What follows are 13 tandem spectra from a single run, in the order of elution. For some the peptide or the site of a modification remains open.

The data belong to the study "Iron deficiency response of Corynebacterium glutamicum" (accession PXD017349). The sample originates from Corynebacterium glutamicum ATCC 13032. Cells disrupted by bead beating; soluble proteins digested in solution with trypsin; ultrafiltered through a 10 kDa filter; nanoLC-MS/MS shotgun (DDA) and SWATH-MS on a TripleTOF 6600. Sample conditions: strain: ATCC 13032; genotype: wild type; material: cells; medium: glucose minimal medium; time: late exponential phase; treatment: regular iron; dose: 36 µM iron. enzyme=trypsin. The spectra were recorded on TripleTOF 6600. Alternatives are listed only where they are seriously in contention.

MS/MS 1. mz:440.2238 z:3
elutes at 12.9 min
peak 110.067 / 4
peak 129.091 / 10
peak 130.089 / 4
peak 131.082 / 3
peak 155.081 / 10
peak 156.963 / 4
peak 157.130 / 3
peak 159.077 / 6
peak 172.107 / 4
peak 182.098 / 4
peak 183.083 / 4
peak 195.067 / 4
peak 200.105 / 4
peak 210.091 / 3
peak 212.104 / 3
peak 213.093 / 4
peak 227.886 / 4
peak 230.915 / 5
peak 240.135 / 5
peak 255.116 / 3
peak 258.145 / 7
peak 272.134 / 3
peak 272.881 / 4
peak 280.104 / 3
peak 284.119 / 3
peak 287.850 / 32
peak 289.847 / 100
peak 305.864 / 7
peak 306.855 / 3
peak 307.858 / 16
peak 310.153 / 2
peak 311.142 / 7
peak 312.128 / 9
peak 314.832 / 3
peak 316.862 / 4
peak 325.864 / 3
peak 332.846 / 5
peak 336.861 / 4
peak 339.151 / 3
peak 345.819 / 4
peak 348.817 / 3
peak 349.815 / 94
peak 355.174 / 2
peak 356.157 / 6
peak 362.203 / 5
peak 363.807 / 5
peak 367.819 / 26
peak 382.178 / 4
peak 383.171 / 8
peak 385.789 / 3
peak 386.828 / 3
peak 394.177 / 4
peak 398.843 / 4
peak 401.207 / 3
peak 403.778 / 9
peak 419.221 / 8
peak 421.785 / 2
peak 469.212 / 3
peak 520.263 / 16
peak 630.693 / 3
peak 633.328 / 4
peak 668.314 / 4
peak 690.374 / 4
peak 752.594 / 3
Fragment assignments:
172.11 → a2
200.11 → b2
258.15 → y2-NH3
362.20 → y3
382.18 → b4-H2O
401.21 → y4-H2O
419.22 → y4
520.26 → y5
690.37 → y7
Hits: {"QAEAQTGITGSQK": "fairly confident"}

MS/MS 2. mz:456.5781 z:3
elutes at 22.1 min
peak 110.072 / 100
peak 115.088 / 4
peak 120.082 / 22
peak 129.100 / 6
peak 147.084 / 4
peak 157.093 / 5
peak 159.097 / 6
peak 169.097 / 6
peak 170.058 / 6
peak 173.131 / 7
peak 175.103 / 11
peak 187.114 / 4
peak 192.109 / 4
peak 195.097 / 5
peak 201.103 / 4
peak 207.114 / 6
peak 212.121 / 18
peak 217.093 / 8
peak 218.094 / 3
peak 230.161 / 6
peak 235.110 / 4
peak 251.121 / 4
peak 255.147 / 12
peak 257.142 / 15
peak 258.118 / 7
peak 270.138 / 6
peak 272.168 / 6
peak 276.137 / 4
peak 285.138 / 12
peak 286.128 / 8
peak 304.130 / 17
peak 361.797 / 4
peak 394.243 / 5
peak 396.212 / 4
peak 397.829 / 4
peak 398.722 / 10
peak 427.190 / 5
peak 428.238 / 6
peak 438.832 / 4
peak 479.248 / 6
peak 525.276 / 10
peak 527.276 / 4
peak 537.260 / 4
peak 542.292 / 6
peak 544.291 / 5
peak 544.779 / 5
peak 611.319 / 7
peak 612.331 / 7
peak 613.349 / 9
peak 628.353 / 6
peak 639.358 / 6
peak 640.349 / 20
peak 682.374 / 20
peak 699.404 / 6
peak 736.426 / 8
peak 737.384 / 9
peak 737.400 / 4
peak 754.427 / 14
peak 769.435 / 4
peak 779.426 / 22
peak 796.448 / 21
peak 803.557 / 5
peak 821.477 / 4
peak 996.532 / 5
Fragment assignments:
110.07 → imm(H)
120.08 → imm(F)
169.10 → PA internal
255.15 → y2-NH3
257.14 → a2
272.17 → y2
285.14 → b2
398.72 → y7^2+
525.28 → PAAER internal
542.29 → y10^2+
611.32 → y5-NH3
628.35 → y5
682.37 → y6-NH3
779.43 → y7-NH3
796.45 → y7
Hits: {"HFSSLPAAERPR": "fairly confident"}

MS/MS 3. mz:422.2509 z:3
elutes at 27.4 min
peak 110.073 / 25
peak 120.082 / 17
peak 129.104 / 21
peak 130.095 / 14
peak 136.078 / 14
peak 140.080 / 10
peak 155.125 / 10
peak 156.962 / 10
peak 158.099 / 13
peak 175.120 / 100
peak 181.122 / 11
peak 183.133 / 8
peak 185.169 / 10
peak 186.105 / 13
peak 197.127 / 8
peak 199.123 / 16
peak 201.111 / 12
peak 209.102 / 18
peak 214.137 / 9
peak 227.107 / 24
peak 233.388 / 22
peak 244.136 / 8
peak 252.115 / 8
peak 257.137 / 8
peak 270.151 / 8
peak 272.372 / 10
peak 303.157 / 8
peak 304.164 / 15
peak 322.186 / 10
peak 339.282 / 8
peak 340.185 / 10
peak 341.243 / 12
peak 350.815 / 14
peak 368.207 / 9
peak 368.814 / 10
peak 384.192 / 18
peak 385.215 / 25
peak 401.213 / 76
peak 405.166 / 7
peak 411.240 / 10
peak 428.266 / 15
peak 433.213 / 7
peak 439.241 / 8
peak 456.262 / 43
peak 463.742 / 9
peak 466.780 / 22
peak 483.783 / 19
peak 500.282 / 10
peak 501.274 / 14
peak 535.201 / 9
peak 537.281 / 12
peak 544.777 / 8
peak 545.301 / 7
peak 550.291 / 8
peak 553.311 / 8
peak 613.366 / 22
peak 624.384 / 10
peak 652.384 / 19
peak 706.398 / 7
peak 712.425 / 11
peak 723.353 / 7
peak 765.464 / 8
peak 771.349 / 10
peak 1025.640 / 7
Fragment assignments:
175.12 → y1
201.11 → y3^2+
304.16 → y2
384.19 → y3-NH3
385.22 → b4
401.21 → y3
456.26 → b5
500.28 → y4
553.31 → b6
613.37 → y5
624.38 → a7
652.38 → b7
712.43 → y6
765.46 → b8
Hits: {"KANAAPVIVPER": "confident"}

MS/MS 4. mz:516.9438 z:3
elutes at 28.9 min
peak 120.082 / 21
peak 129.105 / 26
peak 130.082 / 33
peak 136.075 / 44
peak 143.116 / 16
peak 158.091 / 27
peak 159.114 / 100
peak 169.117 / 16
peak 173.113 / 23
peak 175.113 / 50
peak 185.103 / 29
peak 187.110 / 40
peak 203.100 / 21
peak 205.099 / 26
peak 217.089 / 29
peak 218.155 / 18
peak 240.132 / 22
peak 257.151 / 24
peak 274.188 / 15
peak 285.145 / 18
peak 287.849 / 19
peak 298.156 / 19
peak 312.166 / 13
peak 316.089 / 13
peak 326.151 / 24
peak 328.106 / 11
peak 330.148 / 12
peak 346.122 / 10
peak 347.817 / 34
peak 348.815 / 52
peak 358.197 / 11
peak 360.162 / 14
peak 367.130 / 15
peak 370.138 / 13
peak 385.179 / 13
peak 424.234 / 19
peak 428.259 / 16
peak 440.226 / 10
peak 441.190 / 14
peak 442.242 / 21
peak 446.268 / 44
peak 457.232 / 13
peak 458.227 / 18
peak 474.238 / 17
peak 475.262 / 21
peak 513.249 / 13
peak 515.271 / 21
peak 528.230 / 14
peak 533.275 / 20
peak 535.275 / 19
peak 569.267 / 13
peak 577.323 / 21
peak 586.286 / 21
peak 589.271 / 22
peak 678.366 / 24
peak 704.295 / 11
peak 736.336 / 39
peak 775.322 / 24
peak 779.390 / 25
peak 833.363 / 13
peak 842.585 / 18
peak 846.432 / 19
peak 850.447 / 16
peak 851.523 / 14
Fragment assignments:
158.09 → y1-NH3
274.19 → y2
312.17 → b4-H2O
428.26 → y4-H2O
440.23 → b5-H2O
446.27 → y4
458.23 → b5
569.27 → b6-NH3
577.32 → y5
586.29 → b6
678.37 → y6
850.45 → y8
Hits: {"GSGKQQIATTMATVR": "confident"}

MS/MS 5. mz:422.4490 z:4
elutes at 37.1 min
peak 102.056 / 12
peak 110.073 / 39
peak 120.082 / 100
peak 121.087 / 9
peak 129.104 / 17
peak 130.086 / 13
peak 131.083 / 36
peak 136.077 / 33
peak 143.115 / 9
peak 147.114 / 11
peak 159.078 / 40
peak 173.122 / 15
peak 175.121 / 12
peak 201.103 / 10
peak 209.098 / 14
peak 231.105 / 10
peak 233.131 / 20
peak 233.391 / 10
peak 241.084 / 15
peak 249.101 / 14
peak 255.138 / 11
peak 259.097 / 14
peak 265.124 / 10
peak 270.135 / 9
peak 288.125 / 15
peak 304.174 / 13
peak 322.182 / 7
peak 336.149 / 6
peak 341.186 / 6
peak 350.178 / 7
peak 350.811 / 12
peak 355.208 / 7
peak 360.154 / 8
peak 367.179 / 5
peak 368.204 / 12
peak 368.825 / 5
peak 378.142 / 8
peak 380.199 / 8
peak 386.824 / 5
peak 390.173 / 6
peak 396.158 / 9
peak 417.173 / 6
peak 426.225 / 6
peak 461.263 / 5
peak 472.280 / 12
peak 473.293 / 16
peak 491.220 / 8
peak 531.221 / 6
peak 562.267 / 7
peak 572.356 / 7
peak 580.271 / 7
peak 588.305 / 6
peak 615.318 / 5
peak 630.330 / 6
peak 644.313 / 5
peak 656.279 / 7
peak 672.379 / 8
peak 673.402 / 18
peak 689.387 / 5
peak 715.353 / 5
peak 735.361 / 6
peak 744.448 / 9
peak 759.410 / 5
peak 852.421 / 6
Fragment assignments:
102.06 → imm(E)
110.07 → imm(H)
120.08 → imm(F)
121.09 → imm(F) 13C
130.09 → y1-NH3
131.08 → a2
136.08 → imm(Y)
147.11 → y1
159.08 → b2
355.21 → y3
Hits: {"SAEEFPYEEHLAHK": "tentative"}

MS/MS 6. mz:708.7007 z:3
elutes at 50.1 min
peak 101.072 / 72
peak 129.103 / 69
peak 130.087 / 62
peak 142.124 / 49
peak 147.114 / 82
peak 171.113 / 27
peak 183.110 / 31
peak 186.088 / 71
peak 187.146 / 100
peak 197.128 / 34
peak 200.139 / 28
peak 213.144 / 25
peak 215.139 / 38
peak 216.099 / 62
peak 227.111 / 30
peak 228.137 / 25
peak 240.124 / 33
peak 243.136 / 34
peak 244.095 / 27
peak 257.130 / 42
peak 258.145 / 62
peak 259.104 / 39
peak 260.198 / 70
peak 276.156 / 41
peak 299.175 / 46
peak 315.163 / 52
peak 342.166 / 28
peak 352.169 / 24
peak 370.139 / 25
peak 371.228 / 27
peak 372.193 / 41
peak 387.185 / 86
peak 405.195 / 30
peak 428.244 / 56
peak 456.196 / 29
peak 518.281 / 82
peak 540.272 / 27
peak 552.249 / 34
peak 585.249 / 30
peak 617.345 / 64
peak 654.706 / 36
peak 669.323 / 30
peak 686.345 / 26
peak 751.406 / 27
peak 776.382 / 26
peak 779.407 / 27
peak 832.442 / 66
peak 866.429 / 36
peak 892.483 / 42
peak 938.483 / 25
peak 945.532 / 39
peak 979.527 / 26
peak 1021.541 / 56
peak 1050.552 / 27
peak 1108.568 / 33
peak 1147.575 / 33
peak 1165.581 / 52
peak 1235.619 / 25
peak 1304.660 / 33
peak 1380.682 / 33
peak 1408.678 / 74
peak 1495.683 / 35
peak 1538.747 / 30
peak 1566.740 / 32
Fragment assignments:
101.07 → imm(Q)
129.10 → y1-H2O
130.09 → y1-NH3
147.11 → y1
171.11 → b2
243.14 → y4-H2O^2+
260.20 → y2
299.18 → b3
315.16 → y6-H2O^2+
371.23 → y3-H2O
776.38 → y7
Hits: {"IGQASPEDRPALLEGSNELK": "fairly confident"}

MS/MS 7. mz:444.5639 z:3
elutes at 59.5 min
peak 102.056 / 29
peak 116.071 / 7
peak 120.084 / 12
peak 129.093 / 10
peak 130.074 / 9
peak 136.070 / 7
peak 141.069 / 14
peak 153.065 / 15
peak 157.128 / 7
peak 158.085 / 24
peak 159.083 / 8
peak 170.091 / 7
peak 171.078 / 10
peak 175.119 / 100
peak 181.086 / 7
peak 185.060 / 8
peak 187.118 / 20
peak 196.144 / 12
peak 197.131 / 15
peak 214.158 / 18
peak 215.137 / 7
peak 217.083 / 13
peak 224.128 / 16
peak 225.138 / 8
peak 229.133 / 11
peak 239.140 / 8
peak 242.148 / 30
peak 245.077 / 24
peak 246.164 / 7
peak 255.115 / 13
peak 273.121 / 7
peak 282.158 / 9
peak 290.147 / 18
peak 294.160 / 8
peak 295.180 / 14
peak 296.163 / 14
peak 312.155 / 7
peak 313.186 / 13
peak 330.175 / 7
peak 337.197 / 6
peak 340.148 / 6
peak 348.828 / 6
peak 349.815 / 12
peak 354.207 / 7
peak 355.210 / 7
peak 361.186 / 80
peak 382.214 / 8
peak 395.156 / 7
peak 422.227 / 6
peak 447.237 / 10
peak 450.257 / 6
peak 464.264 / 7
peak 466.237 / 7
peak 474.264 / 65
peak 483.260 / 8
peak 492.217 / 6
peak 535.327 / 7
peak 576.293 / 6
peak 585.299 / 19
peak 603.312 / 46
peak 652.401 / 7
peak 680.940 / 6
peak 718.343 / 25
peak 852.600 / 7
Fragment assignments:
102.06 → imm(E)
175.12 → y1
214.16 → a2
217.08 → DE-CO internal
242.15 → b2
245.08 → DE internal
273.12 → y2-NH3
290.15 → y2
295.18 → b3-H2O
296.16 → b3-NH3
313.19 → b3
361.19 → y3
382.21 → b4-H2O
474.26 → y4
483.26 → b5-H2O
585.30 → y5-H2O
603.31 → y5
718.34 → y6
Hits: {"QLASTLDELADR": "confident"}

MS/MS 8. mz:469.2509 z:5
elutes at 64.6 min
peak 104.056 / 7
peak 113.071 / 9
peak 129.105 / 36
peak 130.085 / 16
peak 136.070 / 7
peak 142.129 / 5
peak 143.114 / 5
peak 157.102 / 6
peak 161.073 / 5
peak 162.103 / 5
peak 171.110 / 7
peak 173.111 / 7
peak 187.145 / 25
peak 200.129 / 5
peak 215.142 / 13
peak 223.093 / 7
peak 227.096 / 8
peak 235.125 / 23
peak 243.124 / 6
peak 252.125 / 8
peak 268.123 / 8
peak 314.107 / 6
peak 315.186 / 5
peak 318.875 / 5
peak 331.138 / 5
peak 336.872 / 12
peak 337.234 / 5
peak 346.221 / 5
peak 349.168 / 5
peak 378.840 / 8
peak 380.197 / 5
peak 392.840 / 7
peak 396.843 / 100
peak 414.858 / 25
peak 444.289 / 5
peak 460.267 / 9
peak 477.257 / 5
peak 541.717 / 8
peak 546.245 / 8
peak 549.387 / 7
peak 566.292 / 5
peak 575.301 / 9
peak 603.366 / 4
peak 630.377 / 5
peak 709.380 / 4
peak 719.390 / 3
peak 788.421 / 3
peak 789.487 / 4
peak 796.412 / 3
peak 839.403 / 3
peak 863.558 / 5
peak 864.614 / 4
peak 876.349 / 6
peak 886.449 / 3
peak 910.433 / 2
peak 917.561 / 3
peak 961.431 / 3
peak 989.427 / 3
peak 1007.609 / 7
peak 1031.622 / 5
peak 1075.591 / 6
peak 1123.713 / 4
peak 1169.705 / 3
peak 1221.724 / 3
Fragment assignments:
104.06 → imm(M)
130.09 → y1-NH3
187.15 → a2
215.14 → b2
546.25 → b5
789.49 → y8
917.56 → y9
1031.62 → y10
Hits: {"TIEDSIVGMMPHNKLTAASAKK": "tentative"}

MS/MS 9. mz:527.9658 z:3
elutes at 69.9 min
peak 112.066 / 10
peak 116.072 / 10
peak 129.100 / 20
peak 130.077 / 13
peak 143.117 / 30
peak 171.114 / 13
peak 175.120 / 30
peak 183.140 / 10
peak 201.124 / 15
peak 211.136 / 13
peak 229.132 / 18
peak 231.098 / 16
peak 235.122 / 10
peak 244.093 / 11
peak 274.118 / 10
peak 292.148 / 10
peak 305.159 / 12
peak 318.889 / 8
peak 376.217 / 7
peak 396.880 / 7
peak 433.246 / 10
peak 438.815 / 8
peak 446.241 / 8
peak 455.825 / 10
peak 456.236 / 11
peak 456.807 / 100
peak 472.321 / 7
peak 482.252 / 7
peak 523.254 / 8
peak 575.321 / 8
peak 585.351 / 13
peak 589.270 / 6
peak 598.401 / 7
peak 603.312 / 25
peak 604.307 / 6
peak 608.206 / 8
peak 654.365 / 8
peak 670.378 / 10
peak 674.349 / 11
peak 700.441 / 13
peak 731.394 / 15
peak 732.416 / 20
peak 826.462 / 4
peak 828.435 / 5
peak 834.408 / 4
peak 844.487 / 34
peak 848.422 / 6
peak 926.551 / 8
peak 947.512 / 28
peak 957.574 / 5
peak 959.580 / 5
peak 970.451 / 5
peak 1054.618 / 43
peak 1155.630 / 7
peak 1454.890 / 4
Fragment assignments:
143.12 → a2
171.11 → b2
175.12 → y1
603.31 → y5
731.39 → y6
826.46 → y7-H2O
844.49 → y7
957.57 → y8
1054.62 → y9
Hits: {"GLVEEPLLKEIGER": "confident"}

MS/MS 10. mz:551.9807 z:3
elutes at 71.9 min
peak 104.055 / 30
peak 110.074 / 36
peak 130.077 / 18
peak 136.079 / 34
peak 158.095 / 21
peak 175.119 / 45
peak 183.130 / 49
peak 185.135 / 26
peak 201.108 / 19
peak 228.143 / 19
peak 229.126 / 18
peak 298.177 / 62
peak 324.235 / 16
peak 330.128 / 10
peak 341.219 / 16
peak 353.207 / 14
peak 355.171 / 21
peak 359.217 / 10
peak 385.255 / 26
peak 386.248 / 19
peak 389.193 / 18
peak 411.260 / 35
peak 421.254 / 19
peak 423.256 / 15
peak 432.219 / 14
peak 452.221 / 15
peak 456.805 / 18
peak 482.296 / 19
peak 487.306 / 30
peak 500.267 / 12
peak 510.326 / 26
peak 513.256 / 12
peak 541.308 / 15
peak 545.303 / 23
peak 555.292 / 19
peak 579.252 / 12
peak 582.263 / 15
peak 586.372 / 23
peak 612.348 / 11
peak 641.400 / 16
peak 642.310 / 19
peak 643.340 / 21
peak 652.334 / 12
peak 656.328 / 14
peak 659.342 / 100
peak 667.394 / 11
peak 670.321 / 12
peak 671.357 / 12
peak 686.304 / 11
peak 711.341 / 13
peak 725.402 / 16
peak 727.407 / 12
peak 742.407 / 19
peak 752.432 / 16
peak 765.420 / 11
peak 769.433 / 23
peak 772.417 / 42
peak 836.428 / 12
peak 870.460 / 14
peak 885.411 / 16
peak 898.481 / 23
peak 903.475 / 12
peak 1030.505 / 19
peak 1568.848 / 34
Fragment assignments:
158.10 → y1-NH3
175.12 → y1
487.31 → y4
586.37 → y5
656.33 → b6
769.43 → b7
898.48 → b8
Hits: {"VIDRDGIEAVVAQIR": "fairly confident"}

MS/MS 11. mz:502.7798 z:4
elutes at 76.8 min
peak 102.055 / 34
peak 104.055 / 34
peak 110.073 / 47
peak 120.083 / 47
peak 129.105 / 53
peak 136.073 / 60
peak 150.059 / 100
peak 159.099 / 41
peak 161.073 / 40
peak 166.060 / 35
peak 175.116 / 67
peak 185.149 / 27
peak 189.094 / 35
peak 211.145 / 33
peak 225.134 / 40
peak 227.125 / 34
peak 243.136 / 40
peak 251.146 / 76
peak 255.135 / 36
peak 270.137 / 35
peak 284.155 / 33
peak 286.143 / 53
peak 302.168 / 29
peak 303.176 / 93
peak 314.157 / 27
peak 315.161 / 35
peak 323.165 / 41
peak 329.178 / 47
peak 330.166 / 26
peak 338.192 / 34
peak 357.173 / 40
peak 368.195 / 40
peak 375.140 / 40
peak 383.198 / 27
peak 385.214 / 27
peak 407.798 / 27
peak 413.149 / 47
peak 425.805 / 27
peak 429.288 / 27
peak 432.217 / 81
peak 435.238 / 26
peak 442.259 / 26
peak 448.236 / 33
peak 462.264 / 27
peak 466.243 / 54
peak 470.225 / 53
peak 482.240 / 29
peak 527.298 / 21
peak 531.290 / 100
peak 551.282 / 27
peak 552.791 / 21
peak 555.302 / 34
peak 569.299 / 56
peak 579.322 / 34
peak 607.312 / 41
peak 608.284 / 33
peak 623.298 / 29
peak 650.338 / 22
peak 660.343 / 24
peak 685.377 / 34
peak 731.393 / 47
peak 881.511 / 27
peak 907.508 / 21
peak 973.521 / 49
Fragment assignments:
102.06 → imm(E)
110.07 → imm(H)
175.12 → y1
251.15 → b2
303.18 → y3
329.18 → SQI internal
330.17 → LES internal
357.17 → VEGA internal
432.22 → y4
442.26 → AKLE internal
448.24 → b4-H2O
466.24 → b4
531.29 → y5
569.30 → b15^3+
579.32 → b5
731.39 → y7
973.52 → y9
Hits: {"LHSQIAWAKLESLVEGAR": "confident"}

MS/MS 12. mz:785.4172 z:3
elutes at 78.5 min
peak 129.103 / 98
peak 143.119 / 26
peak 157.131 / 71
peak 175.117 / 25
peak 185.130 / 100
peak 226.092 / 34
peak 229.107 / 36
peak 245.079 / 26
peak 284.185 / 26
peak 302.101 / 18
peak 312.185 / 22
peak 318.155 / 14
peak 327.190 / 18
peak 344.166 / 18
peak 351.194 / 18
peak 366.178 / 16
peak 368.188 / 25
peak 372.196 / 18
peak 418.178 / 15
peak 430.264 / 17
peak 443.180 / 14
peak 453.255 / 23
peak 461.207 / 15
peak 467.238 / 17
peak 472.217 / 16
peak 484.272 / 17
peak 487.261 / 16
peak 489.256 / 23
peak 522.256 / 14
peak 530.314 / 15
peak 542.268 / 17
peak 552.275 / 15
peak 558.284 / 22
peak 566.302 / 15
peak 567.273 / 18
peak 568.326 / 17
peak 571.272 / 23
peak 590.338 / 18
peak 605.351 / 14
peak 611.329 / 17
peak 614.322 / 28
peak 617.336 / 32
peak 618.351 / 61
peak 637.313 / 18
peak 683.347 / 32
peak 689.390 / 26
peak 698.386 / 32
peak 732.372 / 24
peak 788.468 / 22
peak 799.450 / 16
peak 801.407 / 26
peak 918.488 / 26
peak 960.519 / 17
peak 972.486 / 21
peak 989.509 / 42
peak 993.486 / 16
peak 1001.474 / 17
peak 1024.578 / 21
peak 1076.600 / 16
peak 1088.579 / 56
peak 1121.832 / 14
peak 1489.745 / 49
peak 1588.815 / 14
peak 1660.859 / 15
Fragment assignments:
157.13 → a2
175.12 → y1
185.13 → b2
344.17 → y2-NH3
489.26 → y3
566.30 → b7-NH3
617.34 → y4
732.37 → y5
918.49 → y7
972.49 → y8-NH3
989.51 → y8
1088.58 → y9
Hits: {"ALVANGGLAVGDEVVASVDKQWR": "fairly confident"}

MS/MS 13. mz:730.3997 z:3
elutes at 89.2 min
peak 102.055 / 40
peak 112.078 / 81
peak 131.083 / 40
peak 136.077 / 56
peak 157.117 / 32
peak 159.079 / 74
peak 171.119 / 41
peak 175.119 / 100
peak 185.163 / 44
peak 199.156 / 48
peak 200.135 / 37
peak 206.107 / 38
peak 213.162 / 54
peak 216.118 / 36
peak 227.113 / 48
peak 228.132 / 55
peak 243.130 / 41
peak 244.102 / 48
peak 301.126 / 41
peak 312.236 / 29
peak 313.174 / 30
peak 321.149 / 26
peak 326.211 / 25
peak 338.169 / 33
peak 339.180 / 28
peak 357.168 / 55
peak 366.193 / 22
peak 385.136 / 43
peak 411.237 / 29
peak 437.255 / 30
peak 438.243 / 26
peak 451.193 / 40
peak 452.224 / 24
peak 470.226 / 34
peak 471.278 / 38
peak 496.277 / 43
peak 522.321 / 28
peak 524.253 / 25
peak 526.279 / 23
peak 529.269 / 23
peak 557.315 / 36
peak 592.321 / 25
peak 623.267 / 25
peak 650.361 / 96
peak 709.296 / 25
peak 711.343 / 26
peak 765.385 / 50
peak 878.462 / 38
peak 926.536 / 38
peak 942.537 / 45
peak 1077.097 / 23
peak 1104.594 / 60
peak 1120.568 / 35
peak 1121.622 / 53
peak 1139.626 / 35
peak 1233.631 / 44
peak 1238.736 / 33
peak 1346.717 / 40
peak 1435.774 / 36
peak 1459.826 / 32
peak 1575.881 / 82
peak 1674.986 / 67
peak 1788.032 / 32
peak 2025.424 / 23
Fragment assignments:
102.06 → imm(E)
131.08 → a2
136.08 → imm(Y)
159.08 → b2
175.12 → y1
385.14 → b4-NH3
437.26 → y3
650.36 → y5
765.39 → y6
878.46 → y7
942.54 → y16-H2O^2+
1104.59 → y9-NH3
1121.62 → y9
1233.63 → y10-NH3
1346.72 → y11-NH3
1575.88 → y13
1674.99 → y14
1788.03 → y15
Hits: {"TGENLVVLLESRLDNVVYR": "confident"}